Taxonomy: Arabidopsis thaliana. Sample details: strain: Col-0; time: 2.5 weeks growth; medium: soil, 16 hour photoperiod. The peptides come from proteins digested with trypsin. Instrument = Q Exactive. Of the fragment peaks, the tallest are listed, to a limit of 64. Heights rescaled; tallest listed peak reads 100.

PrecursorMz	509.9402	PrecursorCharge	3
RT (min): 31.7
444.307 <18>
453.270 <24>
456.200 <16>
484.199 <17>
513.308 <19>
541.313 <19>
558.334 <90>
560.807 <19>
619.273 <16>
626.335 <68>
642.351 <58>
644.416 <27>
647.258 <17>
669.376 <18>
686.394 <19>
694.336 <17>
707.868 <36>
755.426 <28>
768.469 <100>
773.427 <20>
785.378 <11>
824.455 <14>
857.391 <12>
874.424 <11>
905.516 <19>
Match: IYMSQHPLPTVNK
Confidence in the match: very strong, 99%
Modified residues: none
Molecular formula: C69H110N18O19S
Cleavages seen: 7 of 12
Neutral mass: 1526.799 Da
Assigned peaks:
444.307 <18> unassigned
453.270 <24> y(8)++
456.200 <16> unassigned
484.199 <17> int(MSQH)
513.308 <19> unassigned
541.313 <19> y(5)-NH3
558.334 <90> y(5)
560.807 <19> y(10)++
619.273 <16> unassigned
626.335 <68> y(11)++
642.351 <58> unassigned
644.416 <27> unassigned
647.258 <17> unassigned
669.376 <18> unassigned
686.394 <19> unassigned
694.336 <17> unassigned
707.868 <36> y(12)++
755.426 <28> unassigned
768.469 <100> y(7)
773.427 <20> unassigned
785.378 <11> unassigned
824.455 <14> unassigned
857.391 <12> b(7)
874.424 <11> unassigned
905.516 <19> y(8)